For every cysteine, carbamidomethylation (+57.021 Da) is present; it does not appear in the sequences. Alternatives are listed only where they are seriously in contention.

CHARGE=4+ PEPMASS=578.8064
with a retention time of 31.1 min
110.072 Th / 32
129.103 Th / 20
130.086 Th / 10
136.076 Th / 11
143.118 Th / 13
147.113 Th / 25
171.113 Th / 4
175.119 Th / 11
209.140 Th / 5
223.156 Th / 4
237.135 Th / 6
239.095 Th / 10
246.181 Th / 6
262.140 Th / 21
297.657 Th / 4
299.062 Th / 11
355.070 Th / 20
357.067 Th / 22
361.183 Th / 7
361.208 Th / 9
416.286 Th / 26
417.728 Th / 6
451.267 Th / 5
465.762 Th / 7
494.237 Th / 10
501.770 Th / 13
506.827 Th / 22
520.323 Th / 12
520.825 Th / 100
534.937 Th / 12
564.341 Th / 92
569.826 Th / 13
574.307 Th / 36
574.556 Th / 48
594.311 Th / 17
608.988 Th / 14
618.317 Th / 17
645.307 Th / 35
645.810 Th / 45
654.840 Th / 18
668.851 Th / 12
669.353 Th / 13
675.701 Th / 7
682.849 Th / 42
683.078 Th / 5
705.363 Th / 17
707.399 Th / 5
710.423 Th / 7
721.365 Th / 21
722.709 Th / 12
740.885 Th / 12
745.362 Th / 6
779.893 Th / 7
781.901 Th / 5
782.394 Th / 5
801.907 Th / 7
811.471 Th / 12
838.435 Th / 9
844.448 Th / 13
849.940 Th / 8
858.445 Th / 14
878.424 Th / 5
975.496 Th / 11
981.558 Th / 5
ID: RRNYMPLAFSQHTIHVVDK, very high, 99%
Modified residues: none
Elemental formula: C103H162N32O27S
Calculated monoisotopic mass: 2311.2008 Da
Error: -1.9 ppm
Protein match: Isoform 3 of Dynactin subunit 4 (DCTN4, Q9UJW0-3)
Organism: Homo sapiens
Fragment annotation: 147.113 y1, 262.140 y2, 361.208 y3, 710.423 y6, 811.471 y7, 721.365 b5, 361.183 b5^2, 501.770 b8^2, 682.849 b11^2, 801.907 b13^2, 534.937 b13^3, 858.445 b14^2, 618.317 b15^3, 722.709 b18^3, 129.103 y1-18, 130.086 y1-17, 465.762 y8-18^2, 849.940 b14-17^2, 574.307 parent-18^4, 574.556 parent-17^4, 451.267 TIHV internal, 110.072 immonium H, 136.076 immonium Y

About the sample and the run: Sample origin: Homo sapiens. Sample details: run type: fraction series; material: purified dynactin complex from brain; treatment: BS3 crosslinking; dose: 1.5 mM BS3; time: 2 hours crosslinking at 4 °C; extract: strong cation exchange crosslink enrichment; fraction: SCX fractions 24-27. Protease: trypsin. Measurements were performed with Orbitrap Fusion Lumos as the instrument.